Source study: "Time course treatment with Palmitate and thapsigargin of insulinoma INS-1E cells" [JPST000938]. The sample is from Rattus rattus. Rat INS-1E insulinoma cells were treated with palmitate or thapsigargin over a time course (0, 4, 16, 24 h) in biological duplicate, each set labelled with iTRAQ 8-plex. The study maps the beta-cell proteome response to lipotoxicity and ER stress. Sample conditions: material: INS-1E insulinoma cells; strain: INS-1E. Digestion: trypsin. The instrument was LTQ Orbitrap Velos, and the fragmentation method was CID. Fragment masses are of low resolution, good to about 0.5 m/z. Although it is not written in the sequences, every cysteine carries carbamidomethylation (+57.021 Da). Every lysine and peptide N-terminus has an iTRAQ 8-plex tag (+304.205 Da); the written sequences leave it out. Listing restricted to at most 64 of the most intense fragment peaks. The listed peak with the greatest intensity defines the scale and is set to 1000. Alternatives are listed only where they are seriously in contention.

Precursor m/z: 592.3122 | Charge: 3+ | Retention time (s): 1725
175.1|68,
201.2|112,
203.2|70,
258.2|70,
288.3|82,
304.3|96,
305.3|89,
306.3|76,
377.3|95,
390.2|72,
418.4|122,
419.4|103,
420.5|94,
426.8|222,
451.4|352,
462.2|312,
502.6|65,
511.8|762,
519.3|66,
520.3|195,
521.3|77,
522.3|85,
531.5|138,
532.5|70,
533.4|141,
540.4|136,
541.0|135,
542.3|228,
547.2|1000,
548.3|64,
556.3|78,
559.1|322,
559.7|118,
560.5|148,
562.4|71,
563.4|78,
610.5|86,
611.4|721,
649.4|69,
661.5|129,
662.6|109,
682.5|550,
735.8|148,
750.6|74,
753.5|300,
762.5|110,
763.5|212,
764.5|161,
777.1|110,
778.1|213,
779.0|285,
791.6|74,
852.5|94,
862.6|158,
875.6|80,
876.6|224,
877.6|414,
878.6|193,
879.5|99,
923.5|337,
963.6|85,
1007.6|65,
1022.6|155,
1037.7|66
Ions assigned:
- 377.3: y4++
- 426.8: y5++ or b5++
- 451.4: y1
- 462.2: y6++ or b6++
- 511.8: b7++
- 547.2: b8++
- 562.4: y8++
- 611.4: y2
- 682.5: y3
- 753.5: y4
- 763.5: b4-H2O
- 852.5: y5 or b5
- 923.5: b6 or y6
- 1022.6: b7
Interpretation: AEM[Oxidation]EAAVAACK, probability 99%
Modifications: oxidation on M3
Precursor mass error: -3.8 ppm
Intensity explained: 46%
Cleavages seen: 5 of 10
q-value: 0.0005
From protein: Methylmalonate-semialdehyde/malonate-semialdehyde dehydrogenase [acylating], mitochondrial (Aldh6a1, Q02253)
Precursor neutral mass: 1773.915 Da